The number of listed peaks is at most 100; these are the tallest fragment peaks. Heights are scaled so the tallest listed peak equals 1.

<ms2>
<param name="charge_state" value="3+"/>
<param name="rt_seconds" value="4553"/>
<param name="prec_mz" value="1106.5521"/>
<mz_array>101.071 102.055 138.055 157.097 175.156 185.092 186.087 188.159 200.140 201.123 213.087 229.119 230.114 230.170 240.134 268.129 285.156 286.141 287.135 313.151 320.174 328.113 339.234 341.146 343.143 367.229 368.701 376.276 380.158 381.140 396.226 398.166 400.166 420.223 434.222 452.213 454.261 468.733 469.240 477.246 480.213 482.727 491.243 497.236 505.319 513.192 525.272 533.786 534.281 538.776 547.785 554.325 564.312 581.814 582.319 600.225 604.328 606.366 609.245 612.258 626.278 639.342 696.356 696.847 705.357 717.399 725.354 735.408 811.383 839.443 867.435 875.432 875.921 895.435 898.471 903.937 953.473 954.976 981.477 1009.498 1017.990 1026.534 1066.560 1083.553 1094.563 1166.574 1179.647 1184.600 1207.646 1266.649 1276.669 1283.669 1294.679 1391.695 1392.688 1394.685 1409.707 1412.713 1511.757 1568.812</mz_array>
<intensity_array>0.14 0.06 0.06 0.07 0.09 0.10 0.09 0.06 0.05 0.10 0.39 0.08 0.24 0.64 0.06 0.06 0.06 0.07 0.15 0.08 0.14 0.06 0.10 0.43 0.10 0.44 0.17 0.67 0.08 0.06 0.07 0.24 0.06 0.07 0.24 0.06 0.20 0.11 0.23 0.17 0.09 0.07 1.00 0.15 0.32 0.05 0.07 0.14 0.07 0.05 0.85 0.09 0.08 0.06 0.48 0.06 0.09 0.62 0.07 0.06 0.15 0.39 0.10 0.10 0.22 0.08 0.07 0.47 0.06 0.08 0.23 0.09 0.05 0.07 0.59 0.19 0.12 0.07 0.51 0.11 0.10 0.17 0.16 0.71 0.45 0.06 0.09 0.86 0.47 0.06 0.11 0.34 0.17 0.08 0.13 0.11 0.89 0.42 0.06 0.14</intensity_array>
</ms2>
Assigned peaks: 376.276 y1 | 505.319 y2 | 606.366 y3 | 735.408 y4 | 898.471 y5 | 1026.534 y6 | 1083.553 y7 | 1184.600 y8 | 1283.669 y9 | 1412.713 y10 | 1568.812 y12 | 954.976 y15(2+) | 367.229 b1 | 454.261 b2 | 582.319 b3 | 639.342 b4 | 320.174 b4(2+) | 368.701 b5(2+) | 867.435 b6 | 434.222 b6(2+) | 981.477 b7 | 491.243 b7(2+) | 1094.563 b8 | 547.785 b8(2+) | 1207.646 b9 | 604.328 b9(2+) | 1294.679 b10 | 1409.707 b11 | 705.357 b11(2+) | 875.432 b14(2+) | 903.937 b15(2+) | 953.473 b16(2+) | 1017.990 b17(2+) | 717.399 y4-H2O | 1009.498 y6-NH3 | 1266.649 y9-NH3 | 564.312 b3-H2O | 482.727 b7-NH3(2+) | 538.776 b8-H2O(2+) | 1276.669 b10-H2O | 1391.695 b11-H2O | 1392.688 b11-NH3 | 696.356 b11-H2O(2+) | 696.847 b11-NH3(2+) | 339.234 a1 | 554.325 a3 | 839.443 a6 | 1179.647 a9 | 157.097 internal GV | 185.092 internal DP-CO | 186.087 internal QG | 201.123 internal LS | 213.087 internal DP | 229.119 internal VE | 268.129 internal GVE-H2O | 285.156 internal QGV | 286.141 internal GVE | 287.135 internal TGQ | 328.113 internal DPD | 341.146 internal PDQ | 343.143 internal PMN | 398.166 internal PDQG | 400.166 internal GPMN | 497.236 internal PDQGV | 626.278 internal PDQGVE | 101.071 imm. Q | 102.055 imm. E | 230.170 cleaved tag
Likeliest peptide: [TMT6plex]-HSQGPMNLLSDPDQGVEVTGQYETEK[TMT6plex]
Chance of being right: 99%
Theoretical neutral mass: 3316.6287 Da
Mass error: +1.7 ppm
Matched intensity: 86%
Cleavages seen: 23 of 25
Protein's organism: Felis catus
Neutral mass: 3316.634 Da
Residues the ladder does not order: P12-Q14

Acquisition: This one is from Felis catus. Experimental condition: material: serum. Digestion of the proteins employed trypsin. The peptides were measured on Q Exactive.